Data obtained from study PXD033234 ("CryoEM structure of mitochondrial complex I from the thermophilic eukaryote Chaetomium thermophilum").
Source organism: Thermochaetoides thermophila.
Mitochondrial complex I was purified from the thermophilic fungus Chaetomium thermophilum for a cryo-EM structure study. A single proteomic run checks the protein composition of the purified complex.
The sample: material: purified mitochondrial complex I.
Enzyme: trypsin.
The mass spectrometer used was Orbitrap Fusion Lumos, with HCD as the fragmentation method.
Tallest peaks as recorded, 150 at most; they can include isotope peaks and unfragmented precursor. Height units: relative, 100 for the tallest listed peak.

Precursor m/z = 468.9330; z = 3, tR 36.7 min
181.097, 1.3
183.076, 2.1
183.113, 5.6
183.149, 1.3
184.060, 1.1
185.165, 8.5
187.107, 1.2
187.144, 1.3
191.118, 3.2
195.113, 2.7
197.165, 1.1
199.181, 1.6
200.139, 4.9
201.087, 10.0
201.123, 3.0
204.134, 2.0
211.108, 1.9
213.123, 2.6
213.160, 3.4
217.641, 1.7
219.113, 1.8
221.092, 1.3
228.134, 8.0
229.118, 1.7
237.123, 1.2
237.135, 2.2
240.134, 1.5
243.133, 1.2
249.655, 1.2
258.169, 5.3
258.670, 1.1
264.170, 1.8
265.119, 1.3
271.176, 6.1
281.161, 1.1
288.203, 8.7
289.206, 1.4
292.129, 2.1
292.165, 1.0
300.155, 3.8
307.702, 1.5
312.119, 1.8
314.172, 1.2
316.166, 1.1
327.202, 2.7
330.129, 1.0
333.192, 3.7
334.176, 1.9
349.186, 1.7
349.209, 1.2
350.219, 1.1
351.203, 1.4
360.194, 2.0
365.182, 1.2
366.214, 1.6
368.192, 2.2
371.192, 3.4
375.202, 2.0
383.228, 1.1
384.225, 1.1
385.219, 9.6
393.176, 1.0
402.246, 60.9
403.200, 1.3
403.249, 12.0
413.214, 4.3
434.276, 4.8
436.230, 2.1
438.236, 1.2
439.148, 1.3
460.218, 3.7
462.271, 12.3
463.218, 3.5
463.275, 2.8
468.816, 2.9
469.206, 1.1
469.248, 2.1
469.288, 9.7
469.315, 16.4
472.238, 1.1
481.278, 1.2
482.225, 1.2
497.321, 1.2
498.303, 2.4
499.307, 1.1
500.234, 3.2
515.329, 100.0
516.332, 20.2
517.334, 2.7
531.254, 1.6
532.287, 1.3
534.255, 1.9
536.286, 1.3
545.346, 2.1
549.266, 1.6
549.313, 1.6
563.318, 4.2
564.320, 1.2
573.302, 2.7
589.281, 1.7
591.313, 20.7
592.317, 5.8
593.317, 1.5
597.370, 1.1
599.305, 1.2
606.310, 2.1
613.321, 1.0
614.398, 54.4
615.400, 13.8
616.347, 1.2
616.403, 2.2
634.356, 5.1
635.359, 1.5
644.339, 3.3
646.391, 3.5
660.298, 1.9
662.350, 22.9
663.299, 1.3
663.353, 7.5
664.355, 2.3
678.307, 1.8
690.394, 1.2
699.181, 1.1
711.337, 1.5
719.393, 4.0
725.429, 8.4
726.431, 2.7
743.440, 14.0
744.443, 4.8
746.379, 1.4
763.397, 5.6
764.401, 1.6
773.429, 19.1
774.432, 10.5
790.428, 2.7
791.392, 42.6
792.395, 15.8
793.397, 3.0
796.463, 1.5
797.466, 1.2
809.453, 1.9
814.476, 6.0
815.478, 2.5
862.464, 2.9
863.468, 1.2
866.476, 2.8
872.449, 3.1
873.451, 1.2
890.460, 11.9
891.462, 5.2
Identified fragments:
515.329  y4
402.246  y3
614.398  y5
791.392  b7
662.350  b6
591.313  b5
516.332  y4 isotope
792.395  b7 isotope
743.440  y6
615.400  y5 isotope
462.271  b4
403.249  y3 isotope
890.460  b8
201.087  internal EA
385.219  y3-NH3
288.203  y2
185.165  internal VI-CO
725.429  y6-H2O
228.134  internal IN
663.353  b6 isotope
271.176  y2-NH3
814.476  y7
592.317  b5 isotope
763.397  a7
258.169  y4++
891.462  b8 isotope
634.356  a6
200.139  internal IN-CO
434.276  a4
744.443  y6 isotope
563.318  a5
300.155  internal GIE
463.218  internal YGIE
213.160  internal VI
371.192  internal GIEA
644.339  b6-H2O
872.449  b8-H2O
201.123  internal EV-CO
793.397  b7 2nd isotope
862.464  a8
463.275  b4 isotope
517.334  y4 2nd isotope
327.202  internal VIN
573.302  b5-H2O
726.431  y6-H2O isotope
815.478  y7 isotope
498.303  y4-NH3
664.355  b6 2nd isotope
616.403  y5 2nd isotope
183.076  internal EA-H2O
211.108  internal EV-H2O
334.176  internal YGI
312.119  internal EAE-H2O
264.170  a2
229.118  internal EV
349.186  b3
764.401  a7 isotope
593.317  b5 2nd isotope
635.359  a6 isotope
307.702  y5++
796.463  y7-H2O
289.206  y2 isotope
221.092  internal YG
243.133  internal IE
314.172  internal IEA
497.321  y4-H2O
873.451  b8-H2O isotope
249.655  y4-NH3++
797.466  y7-H2O isotope
564.320  a5 isotope
863.468  a8 isotope
258.670  y4++ isotope
597.370  y5-NH3
499.307  y4-NH3 isotope
330.129  internal EAE
292.165  b2
Rank 1: KYGIEAEVINLR [99%]
Modified residues: none | Formula: C63H105N17O19 | Calculated mass: 1403.7773 Da | Intensity explained: 77% | Cleavages seen: 9 of 11 | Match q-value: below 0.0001 | Source protein: Pyruvate dehydrogenase E1 component subunit beta, mitochondrial (CTHT_0006350, G0RYE0) | Position in protein: 282-293 | Taxon: Chaetomium thermophilum | Measured neutral mass: 1403.777 Da | Order not fixed by the main ion series: K1-Y2, L11-R12